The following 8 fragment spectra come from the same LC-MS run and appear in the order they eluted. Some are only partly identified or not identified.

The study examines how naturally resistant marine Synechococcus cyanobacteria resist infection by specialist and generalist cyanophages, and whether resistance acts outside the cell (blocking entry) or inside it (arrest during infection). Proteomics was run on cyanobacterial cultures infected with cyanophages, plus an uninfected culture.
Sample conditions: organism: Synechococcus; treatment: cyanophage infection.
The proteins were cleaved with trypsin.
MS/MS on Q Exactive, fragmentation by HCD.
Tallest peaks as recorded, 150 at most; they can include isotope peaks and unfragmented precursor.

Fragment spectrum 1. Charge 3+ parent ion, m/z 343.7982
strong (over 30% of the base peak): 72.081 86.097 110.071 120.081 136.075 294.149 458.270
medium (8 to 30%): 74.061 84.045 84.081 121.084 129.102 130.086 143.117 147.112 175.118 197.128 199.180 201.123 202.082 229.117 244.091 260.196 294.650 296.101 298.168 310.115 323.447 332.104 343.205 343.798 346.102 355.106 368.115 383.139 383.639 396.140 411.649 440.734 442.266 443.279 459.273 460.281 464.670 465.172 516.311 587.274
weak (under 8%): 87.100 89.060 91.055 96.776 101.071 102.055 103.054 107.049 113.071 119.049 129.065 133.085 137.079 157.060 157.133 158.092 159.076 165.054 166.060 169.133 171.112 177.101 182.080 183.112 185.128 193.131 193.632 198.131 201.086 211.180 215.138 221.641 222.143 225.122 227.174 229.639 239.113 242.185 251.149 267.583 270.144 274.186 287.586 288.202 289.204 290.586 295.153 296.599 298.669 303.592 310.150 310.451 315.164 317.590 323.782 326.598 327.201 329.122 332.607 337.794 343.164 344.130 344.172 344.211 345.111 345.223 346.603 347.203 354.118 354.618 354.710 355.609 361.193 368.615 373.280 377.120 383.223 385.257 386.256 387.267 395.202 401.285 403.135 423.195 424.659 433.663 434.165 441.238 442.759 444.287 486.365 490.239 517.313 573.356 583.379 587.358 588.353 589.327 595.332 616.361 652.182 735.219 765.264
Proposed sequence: THAEEELY, carrying a calcium ion in place of two protons (+37.947 Da) at an undetermined site
Match probability: 0.45
Neutral mass: 1028.373 Da
Labelled peaks: 182.080 [y(1)], 464.670 [y(7)^2], 310.115 [y(7)^3], 239.113 [b(2)], 310.150 [b(3)], 303.592 [b(5)^2], 735.219 [b(6)], 368.115 [b(6)^2], 424.659 [b(7)^2], 74.061 [a(1)], 337.794 [parent-H2O^3], 343.798 [parent^3], 84.045 [imm. E-H2O], 86.097 [imm. L/I], 102.055 [imm. E], 110.071 [imm. H], 136.075 [imm. Y], 87.100 [imm. L/I 13C], 137.079 [imm. Y 13C], 310.451 [y(7)^3 13C], 344.130 [parent^3 13C], 368.615 [b(6)^2 13C], 465.172 [y(7)^2 13C]

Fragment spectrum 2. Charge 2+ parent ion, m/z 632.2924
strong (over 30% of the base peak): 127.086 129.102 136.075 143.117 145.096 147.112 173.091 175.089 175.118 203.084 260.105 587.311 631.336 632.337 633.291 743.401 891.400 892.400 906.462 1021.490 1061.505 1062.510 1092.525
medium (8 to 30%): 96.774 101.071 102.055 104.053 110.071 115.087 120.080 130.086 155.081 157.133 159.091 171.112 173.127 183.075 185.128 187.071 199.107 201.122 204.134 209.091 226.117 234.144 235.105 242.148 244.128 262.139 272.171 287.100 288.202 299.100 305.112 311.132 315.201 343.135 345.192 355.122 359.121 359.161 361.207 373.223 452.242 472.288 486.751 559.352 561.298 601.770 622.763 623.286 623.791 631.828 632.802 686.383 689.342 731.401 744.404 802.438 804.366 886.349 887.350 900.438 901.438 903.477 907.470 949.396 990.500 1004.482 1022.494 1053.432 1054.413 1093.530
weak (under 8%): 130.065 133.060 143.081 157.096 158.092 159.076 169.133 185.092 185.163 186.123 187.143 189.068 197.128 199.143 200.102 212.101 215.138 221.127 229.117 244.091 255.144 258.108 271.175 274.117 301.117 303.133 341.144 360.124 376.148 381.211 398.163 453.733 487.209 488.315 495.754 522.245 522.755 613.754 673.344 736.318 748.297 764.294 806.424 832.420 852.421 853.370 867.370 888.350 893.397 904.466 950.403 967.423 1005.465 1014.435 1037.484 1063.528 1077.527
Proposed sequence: AMGLSDNDVVDK
Match probability: 0.90
Cleavages seen: 8 of 11
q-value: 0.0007
Neutral mass: 1262.570 Da
Order not shown by the fragments: A1-M2, N7-V9
Labelled peaks: 147.112 [y(1)], 262.139 [y(2)], 361.207 [y(3)], 689.342 [y(6)], 804.366 [y(7)], 891.400 [y(8)], 1004.482 [y(9)], 1061.505 [y(10)], 203.084 [b(2)], 260.105 [b(3)], 129.102 [y(1)-H2O], 130.086 [y(1)-NH3], 244.128 [y(2)-H2O], 886.349 [b(9)-NH3], 175.089 [a(2)], 623.286 [parent-H2O^2], 104.053 [imm. M], 623.791 [parent-H2O^2 13C], 892.400 [y(8) 13C], 893.397 [y(8) 13C2], 1062.510 [y(10) 13C]

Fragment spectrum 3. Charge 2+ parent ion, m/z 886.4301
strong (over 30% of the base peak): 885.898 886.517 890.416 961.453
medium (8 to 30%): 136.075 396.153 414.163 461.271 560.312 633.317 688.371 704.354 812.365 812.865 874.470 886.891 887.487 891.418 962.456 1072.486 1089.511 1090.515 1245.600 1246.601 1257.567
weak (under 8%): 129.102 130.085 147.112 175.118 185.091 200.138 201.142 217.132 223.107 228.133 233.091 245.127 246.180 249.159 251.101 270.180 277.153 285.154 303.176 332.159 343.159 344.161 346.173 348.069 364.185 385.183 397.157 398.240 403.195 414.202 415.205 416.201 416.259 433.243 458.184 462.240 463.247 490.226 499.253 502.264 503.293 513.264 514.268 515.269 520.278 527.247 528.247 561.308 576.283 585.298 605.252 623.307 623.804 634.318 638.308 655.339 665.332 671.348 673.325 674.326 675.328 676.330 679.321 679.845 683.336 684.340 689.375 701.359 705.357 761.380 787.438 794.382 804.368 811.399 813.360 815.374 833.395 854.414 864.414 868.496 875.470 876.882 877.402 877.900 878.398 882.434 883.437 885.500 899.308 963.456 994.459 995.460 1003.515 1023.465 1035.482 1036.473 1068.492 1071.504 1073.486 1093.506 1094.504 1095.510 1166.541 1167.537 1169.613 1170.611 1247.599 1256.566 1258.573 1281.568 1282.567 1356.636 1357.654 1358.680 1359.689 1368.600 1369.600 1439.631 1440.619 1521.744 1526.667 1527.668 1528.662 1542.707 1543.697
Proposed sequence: YSYLKQ(deam)PGEAGDSQVK isolated at M+1
Match probability: 0.80
Also possible: YSYLKQPGEAGDSQVK isolated at M+2 [0.05]
The 1 Da shift has two readings: isotope or deamidation.
Neutral mass: 1770.846 Da (M+1 peak)
Labelled peaks for the first candidate: 147.112 [y(1)], 246.180 [y(2)], 461.271 [y(4)], 633.317 [y(6)], 704.354 [y(7)], 833.395 [y(8)], 890.416 [y(9)], 251.101 [b(2)], 414.163 [b(3)], 527.247 [b(4)], 655.339 [b(5)], 129.102 [y(1)-H2O], 130.085 [y(1)-NH3], 233.091 [b(2)-H2O], 396.153 [b(3)-H2O], 638.308 [b(5)-NH3], 864.414 [b(7)-NH3], 804.368 [b(15)-NH3^2], 223.107 [a(2)], 499.253 [a(4)], 346.173 [int. SYL-H2O], 364.185 [int. SYL], 136.075 [imm. Y], 397.157 [b(3)-H2O 13C], 528.247 [b(4) 13C], 634.318 [y(6) 13C], 705.357 [y(7) 13C], 891.418 [y(9) 13C]

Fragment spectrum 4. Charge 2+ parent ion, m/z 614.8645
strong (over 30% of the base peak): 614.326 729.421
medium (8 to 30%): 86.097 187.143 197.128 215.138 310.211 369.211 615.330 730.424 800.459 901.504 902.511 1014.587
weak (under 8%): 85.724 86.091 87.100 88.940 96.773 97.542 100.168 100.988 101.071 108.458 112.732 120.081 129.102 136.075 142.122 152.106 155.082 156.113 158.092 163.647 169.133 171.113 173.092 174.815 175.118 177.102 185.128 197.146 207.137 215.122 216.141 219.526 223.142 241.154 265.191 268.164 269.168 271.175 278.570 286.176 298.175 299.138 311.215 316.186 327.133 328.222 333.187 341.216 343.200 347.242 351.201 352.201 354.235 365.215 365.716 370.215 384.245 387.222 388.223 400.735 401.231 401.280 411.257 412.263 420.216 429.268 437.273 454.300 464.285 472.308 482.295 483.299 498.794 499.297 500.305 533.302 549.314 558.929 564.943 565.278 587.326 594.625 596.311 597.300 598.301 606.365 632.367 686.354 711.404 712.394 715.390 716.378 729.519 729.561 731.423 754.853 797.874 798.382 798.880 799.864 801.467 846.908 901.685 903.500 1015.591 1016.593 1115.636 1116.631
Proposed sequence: unassigned
Neutral mass: 1227.714 Da

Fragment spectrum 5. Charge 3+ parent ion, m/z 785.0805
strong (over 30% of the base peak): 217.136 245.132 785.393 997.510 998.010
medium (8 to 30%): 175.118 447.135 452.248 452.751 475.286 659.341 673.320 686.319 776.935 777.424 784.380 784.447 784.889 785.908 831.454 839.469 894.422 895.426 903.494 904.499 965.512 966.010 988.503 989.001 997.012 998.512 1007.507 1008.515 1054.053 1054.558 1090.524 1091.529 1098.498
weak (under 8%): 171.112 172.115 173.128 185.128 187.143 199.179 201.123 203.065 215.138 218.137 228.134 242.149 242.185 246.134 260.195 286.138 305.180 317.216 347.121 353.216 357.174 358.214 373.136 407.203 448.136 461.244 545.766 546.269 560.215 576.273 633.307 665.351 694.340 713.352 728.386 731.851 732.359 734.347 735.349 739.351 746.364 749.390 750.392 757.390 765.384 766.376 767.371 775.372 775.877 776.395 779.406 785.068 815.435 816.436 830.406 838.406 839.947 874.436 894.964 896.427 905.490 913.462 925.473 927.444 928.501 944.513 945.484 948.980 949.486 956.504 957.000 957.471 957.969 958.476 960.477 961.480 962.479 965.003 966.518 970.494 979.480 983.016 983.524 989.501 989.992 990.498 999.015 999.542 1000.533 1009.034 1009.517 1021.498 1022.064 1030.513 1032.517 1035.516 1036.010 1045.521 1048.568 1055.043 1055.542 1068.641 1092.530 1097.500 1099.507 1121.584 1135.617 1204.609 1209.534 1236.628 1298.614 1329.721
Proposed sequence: MIIPANVN(deam)HTNLEPM(ox)AIGIASK isolated at M+2
Match probability: 0.25
Also possible: MIIPAN(deam)VNHTNLEPM(ox)AIGIASK isolated at M+2 [0.20]; MIIPANVNHTNLEPM(ox)AIGIASK isolated at M+3 [0.05]
The 1 Da shift has two readings: isotope or deamidation.
Neutral mass: 2352.220 Da (M+2 peak)
Labelled peaks for the first candidate: 305.180 [y(3)], 475.286 [y(5)], 903.494 [y(9)], 452.248 [y(9)^2], 749.390 [y(14)^2], 913.462 [y(17)^2], 948.980 [y(18)^2], 997.510 [y(19)^2], 1054.053 [y(20)^2], 245.132 [b(2)], 358.214 [b(3)], 201.123 [y(4)-NH3^2], 988.503 [y(19)-H2O^2], 1045.521 [y(20)-NH3^2], 838.406 [b(15)-NH3^2], 217.136 [a(2)], 242.149 [int. AIG], 357.174 [int. NLE], 218.137 [a(2) 13C], 246.134 [b(2) 13C], 452.751 [y(9)^2 13C], 904.499 [y(9) 13C], 949.486 [y(18)^2 13C], 989.001 [y(19)-H2O^2 13C], 989.501 [y(19)-H2O^2 13C2], 998.010 [y(19)^2 13C], 998.512 [y(19)^2 13C2], 999.015 [y(19)^2 13C3], 1054.558 [y(20)^2 13C]

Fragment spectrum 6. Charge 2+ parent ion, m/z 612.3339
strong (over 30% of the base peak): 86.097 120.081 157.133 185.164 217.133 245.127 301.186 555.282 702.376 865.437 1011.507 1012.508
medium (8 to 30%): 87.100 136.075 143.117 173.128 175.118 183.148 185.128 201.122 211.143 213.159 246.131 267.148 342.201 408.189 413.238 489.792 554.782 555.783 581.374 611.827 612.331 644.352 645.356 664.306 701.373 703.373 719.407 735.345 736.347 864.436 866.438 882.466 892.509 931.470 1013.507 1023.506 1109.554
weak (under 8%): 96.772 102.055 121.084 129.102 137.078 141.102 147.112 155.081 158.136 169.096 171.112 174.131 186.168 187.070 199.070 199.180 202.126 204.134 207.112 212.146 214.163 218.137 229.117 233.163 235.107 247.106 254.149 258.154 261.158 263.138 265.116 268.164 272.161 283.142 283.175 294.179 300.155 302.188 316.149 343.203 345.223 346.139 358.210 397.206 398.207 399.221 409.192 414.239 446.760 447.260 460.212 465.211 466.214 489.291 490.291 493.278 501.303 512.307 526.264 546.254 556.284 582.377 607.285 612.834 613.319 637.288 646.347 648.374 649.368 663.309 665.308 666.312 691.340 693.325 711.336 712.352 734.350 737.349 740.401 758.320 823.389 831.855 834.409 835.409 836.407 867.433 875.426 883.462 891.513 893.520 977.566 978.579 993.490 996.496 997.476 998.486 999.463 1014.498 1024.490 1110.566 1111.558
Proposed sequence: IPFYGPMAAVR isolated at M+2
Match probability: 0.60
Neutral mass: 1222.653 Da (M+2 peak)
Labelled peaks: 175.118 [y(1)], 345.223 [y(3)], 644.352 [y(6)], 701.373 [y(7)], 864.436 [y(8)], 1011.507 [y(9)], 554.782 [y(10)^2], 211.143 [b(2)], 358.210 [b(3)], 183.148 [a(2)], 408.189 [int. PFY], 465.211 [int. PFYG], 86.097 [imm. L/I], 120.081 [imm. F], 136.075 [imm. Y], 87.100 [imm. L/I 13C], 121.084 [imm. F 13C], 137.078 [imm. Y 13C], 212.146 [b(2) 13C], 409.192 [int. PFY 13C], 466.214 [int. PFYG 13C], 555.282 [y(10)^2 13C], 555.783 [y(10)^2 13C2], 556.284 [y(10)^2 13C3], 645.356 [y(6) 13C], 702.376 [y(7) 13C], 703.373 [y(7) 13C2], 865.437 [y(8) 13C], 866.438 [y(8) 13C2], 1012.508 [y(9) 13C], 1013.507 [y(9) 13C2]

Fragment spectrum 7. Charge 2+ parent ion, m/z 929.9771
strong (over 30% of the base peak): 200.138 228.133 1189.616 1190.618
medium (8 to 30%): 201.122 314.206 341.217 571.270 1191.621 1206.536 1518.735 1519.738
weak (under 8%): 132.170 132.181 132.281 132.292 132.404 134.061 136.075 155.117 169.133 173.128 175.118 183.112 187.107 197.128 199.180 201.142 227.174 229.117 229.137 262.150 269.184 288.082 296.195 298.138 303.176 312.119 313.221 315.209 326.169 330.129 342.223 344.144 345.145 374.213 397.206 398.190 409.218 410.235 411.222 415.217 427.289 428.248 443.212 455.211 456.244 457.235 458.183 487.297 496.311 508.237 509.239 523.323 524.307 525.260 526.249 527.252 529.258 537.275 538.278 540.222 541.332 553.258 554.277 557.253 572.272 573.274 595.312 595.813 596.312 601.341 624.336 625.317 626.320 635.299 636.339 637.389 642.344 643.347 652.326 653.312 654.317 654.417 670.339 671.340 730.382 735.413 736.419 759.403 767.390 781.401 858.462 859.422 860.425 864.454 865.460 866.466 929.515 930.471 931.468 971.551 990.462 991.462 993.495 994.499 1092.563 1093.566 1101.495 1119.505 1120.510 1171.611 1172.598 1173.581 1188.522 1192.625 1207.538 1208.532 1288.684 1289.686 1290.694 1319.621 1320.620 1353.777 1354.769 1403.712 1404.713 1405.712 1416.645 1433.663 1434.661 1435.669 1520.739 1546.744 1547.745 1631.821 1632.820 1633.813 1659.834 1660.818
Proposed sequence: (cam)-GLIDDVPVEEVVQFSR
Match probability: 0.65
Neutral mass: 1857.940 Da
Labelled peaks: 175.118 [y(1)], 262.150 [y(2)], 409.218 [y(3)], 537.275 [y(4)], 636.339 [y(5)], 735.413 [y(6)], 864.454 [y(7)], 993.495 [y(8)], 1092.563 [y(9)], 1189.616 [y(10)], 595.312 [y(10)^2], 1288.684 [y(11)], 1403.712 [y(12)], 1518.735 [y(13)], 1631.821 [y(14)], 228.133 [b(2)], 341.217 [b(3)], 456.244 [b(4)], 571.270 [b(5)], 670.339 [b(6)], 767.390 [b(7)], 1171.611 [y(10)-H2O], 1172.598 [y(10)-NH3], 553.258 [b(5)-H2O], 652.326 [b(6)-H2O], 200.138 [a(2)], 313.221 [a(3)], 428.248 [a(4)], 642.344 [a(6)], 169.133 [int. VP-CO], 197.128 [int. VP], 199.180 [int. LI-CO], 201.122 [int. ID-CO], 227.174 [int. LI], 229.117 [int. ID], 296.195 [int. VPV], 326.169 [int. PVE], 330.129 [int. DDV], 344.144 [int. IDD], 411.222 [int. DVPV], 443.212 [int. IDDV], 455.211 [int. PVEE], 554.277 [int. PVEEV], 201.142 [a(2) 13C], 229.137 [b(2) 13C], 342.223 [b(3) 13C], 345.145 [int. IDD 13C], 538.278 [y(4) 13C], 572.272 [b(5) 13C], 573.274 [b(5) 13C2], 595.813 [y(10)^2 13C], 596.312 [y(10)^2 13C2], 643.347 [a(6) 13C], 671.340 [b(6) 13C], 736.419 [y(6) 13C], 865.460 [y(7) 13C], 866.466 [y(7) 13C2], 994.499 [y(8) 13C], 1093.566 [y(9) 13C], 1190.618 [y(10) 13C], 1191.621 [y(10) 13C2], 1192.625 [y(10) 13C3], 1289.686 [y(11) 13C], 1290.694 [y(11) 13C2], 1404.713 [y(12) 13C], 1405.712 [y(12) 13C2], 1519.738 [y(13) 13C], 1520.739 [y(13) 13C2], 1632.820 [y(14) 13C], 1633.813 [y(14) 13C2]

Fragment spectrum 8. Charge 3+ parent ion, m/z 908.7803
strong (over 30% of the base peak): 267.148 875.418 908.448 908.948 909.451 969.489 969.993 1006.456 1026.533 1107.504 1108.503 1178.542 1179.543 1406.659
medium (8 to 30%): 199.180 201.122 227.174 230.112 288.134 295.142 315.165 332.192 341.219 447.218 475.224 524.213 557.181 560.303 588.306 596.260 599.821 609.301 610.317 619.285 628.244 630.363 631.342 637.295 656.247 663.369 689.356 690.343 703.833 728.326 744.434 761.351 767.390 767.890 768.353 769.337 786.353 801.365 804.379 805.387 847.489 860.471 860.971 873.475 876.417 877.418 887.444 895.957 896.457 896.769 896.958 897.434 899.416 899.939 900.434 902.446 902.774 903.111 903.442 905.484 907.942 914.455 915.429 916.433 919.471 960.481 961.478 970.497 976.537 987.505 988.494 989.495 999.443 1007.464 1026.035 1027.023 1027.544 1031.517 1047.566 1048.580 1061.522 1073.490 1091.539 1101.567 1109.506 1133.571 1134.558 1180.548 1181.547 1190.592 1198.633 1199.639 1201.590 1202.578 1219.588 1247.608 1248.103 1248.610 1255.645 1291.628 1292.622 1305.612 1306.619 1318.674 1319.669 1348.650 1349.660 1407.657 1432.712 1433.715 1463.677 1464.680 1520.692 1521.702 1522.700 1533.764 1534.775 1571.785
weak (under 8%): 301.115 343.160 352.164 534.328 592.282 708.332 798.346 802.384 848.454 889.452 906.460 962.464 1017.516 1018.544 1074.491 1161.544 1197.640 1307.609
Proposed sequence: QTGGDDVLFGTVTNGDVAEAIESATKK isolated at M+1
Match probability: 0.99
Cleavages seen: 13 of 26
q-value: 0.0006
Neutral mass: 2723.319 Da (M+1 peak)
Order not shown by the fragments: Q1-T2, G3-V7, G10-V12, D16-V17, A20-I21, S23-K27
Labelled peaks: 534.328 [y(5)], 663.369 [y(6)], 332.192 [y(6)^2], 847.489 [y(8)], 976.537 [y(9)], 1047.566 [y(10)], 631.342 [y(12)^2], 1318.674 [y(13)], 1432.712 [y(14)], 1533.764 [y(15)], 767.390 [y(15)^2], 895.957 [y(18)^2], 969.489 [y(19)^2], 1026.035 [y(20)^2], 1247.608 [y(25)^2], 230.112 [b(2)], 786.353 [b(8)], 1190.592 [b(12)], 1291.628 [b(13)], 887.444 [y(18)-NH3^2], 960.481 [y(19)-H2O^2], 1017.516 [y(20)-NH3^2], 557.181 [b(6)-NH3], 656.247 [b(7)-NH3], 768.353 [b(8)-H2O], 769.337 [b(8)-NH3], 915.429 [b(9)-H2O], 1073.490 [b(11)-H2O], 902.446 [parent-H2O^3], 908.448 [parent^3], 315.165 [int. VTN], 343.160 [int. GDVA], 767.890 [y(15)^2 13C], 896.457 [y(18)^2 13C], 896.958 [y(18)^2 13C2], 902.774 [parent-H2O^3 13C], 903.111 [parent-H2O^3 13C2], 903.442 [parent-H2O^3 13C3], 916.433 [b(9)-H2O 13C], 969.993 [y(19)^2 13C], 970.497 [y(19)^2 13C2], 1026.533 [y(20)^2 13C], 1074.491 [b(11)-H2O 13C], 1248.103 [y(25)^2 13C], 1248.610 [y(25)^2 13C2], 1292.622 [b(13) 13C], 1319.669 [y(13) 13C], 1433.715 [y(14) 13C], 1534.775 [y(15) 13C]